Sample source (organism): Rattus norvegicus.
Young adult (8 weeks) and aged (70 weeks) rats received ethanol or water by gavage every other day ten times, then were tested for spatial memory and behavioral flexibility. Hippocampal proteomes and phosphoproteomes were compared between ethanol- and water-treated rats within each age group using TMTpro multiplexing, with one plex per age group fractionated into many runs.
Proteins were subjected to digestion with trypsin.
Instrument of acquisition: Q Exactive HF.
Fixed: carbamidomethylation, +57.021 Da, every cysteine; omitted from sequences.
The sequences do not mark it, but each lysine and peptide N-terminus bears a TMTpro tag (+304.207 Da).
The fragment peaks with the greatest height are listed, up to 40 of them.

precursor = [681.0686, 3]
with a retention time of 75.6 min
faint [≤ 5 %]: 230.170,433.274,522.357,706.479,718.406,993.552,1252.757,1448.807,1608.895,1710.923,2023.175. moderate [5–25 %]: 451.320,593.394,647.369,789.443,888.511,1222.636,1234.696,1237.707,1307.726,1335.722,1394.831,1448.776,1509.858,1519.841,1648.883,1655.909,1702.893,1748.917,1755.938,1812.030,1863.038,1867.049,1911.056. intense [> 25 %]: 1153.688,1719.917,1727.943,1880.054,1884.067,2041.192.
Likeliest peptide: unidentified